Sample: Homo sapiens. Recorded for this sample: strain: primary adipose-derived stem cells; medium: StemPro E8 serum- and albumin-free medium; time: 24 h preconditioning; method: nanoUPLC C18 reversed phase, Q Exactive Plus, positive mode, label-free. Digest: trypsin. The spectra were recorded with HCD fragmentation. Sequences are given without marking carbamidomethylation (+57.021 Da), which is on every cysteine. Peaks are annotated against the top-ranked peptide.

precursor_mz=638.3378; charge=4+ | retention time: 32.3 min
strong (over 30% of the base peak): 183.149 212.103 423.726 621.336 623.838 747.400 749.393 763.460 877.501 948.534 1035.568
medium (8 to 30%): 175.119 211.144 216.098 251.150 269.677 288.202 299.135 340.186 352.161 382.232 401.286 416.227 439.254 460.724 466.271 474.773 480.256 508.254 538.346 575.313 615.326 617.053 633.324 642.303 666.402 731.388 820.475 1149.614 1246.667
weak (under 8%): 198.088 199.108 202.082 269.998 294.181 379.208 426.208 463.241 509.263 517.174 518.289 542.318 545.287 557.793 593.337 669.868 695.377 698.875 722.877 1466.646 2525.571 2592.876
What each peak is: 175.119 y1, 288.202 y2, 401.286 y3, 538.346 y4, 269.677 y4 2+, 666.402 y6, 763.460 y7, 382.232 y7 2+, 820.475 y8, 877.501 y9, 439.254 y9 2+, 948.534 y10, 474.773 y10 2+, 1035.568 y11, 518.289 y11 2+, 1149.614 y12, 575.313 y12 2+, 1246.667 y13, 623.838 y13 2+, 416.227 y13 3+, 731.388 y16 2+, 508.254 b5, 621.336 b6, 749.393 b7, 423.726 b8 2+, 615.326 y13-NH3 2+, 480.256 a5, 593.337 a6, 183.149 int PL-CO, 198.088 int GGT-H2O, 199.108 int TP, 202.082 int NS, 211.144 int PL, 212.103 int PN, 216.098 int GGT, 251.150 int LH, 299.135 int PNS, 340.186 int PLE, 379.208 int HLQ
Candidates:
* GAELHLQPLEGGTPNSAGGPGAHILR via the M+1 peak (0.90)
Chemical formula: C110H177N35O35 | Monoisotopic mass: 2548.3146 Da | Cleavages seen: 17 of 25 | Protein: A disintegrin and metalloproteinase with thrombospondin motifs 4 (ADAMTS4, O75173) | Precursor neutral mass: 2549.322 Da (M+1 peak)